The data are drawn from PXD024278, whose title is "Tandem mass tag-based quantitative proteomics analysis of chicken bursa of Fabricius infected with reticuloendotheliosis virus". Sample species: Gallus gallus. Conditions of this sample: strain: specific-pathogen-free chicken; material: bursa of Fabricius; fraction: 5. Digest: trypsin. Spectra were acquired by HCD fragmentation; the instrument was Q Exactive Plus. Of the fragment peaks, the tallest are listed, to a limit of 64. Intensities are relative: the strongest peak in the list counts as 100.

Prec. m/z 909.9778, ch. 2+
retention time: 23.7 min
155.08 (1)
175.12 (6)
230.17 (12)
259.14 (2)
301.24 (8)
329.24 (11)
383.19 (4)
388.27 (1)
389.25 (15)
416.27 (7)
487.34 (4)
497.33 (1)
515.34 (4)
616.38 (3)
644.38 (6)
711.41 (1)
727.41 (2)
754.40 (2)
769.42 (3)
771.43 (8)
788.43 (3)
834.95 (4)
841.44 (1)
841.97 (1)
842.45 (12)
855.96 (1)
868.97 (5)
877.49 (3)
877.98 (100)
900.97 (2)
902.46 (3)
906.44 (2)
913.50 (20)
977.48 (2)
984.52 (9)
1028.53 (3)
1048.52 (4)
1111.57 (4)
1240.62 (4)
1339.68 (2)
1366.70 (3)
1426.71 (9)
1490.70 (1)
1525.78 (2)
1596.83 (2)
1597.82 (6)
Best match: (tmt)-VSVEM(ox)DAAPGIDLTR
Certainty: firm
Also possible: none
PTMs: a TMT 6/10/11-plex tag on the N-terminus and oxidation on M5
Elemental formula: C74[13C]4H132N19[15N]O27S
Monoisotopic mass: 1817.9396 Da
Bond coverage: 10 of 14
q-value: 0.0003
Neutral mass: 1817.941 Da
Fragment ions:
175.12 y1
230.17 tag ion
259.14 y2-NH3
301.24 a1
329.24 b1
383.19 int. PGID
388.27 a2
389.25 y3
416.27 b2
487.34 a3
497.33 b3-H2O
515.34 b3
616.38 a4
644.38 b4
727.41 b5-CH4SO
754.40 y7-NH3
771.43 y7
842.45 b6-CH4SO
877.98 prec-CH4SO++
900.97 prec-H2O++
906.44 b6
913.50 y9
977.48 b7
984.52 b8-CH4SO
1028.53 y10
1048.52 b8
1111.57 y11-CH4SO
1240.62 y12-CH4SO
1339.68 y13-CH4SO
1366.70 b12-CH4SO
1426.71 y14-CH4SO
1490.70 y14
1525.78 b13-H2O